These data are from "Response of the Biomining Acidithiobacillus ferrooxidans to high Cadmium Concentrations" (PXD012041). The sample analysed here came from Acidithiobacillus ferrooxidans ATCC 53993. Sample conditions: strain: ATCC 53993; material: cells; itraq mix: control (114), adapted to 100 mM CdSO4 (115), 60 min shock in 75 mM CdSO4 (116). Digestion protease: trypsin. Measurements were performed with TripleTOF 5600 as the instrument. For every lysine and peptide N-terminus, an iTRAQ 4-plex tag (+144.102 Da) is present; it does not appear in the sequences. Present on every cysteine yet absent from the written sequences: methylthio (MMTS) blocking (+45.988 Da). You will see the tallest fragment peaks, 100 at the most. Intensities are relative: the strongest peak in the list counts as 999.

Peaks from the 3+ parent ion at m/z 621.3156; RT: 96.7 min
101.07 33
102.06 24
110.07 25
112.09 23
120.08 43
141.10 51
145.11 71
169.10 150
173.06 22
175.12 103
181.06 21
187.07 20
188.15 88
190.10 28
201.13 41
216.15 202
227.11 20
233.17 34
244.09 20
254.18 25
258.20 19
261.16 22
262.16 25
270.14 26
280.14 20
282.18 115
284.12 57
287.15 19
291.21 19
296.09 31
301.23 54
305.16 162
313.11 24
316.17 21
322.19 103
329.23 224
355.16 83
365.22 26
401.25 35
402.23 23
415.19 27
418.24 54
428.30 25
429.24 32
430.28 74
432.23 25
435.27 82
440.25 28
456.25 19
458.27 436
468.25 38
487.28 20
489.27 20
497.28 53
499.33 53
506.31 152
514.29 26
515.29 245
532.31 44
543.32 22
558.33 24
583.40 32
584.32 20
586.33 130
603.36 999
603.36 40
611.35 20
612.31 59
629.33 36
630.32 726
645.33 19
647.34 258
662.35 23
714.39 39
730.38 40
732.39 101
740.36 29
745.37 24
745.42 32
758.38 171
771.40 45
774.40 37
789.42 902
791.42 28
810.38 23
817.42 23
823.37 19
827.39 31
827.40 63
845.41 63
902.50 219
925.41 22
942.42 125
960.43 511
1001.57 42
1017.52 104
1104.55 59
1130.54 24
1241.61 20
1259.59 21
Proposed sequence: ALEGDQSDIGEPAIFR 99%
Calculated mass: 1860.9339 Da
Precursor mass error: -4.8 ppm
Intensity explained: 67%
From protein: Elongation factor Tu (tuf-2, B7J452)
Protein's organism: Acidithiobacillus ferrooxidans
Measured neutral mass: 1860.925 Da
What each peak is: imm. F at 120.08, internal PA-CO at 141.10, internal PA at 169.10, internal GD at 173.06, y1 at 175.12, a1 at 188.15, b1 at 216.15, internal DQ at 244.09, internal GEP at 284.12, a2 at 301.23, y2-NH3 at 305.16, y2 at 322.19, b2 at 329.23, internal GEPA at 355.16, y3-NH3 at 418.24, a3 at 430.28, y3 at 435.27, b3 at 458.27, y4-NH3 at 489.27, b4-H2O at 497.28, y4 at 506.31, b4 at 515.29, y5-NH3 at 586.33, y5 at 603.36, b5-H2O at 612.31, b5 at 630.32, y6-H2O at 714.39, a6 at 730.38, y6 at 732.39, b6-H2O at 740.36, b6 at 758.38, y7-H2O at 771.40, y7 at 789.42, b7-H2O at 827.40, b7 at 845.41, y8 at 902.50, b8-H2O at 942.42, b8 at 960.43, y9 at 1017.52, y10 at 1104.55, b10 at 1130.54, b11 at 1259.59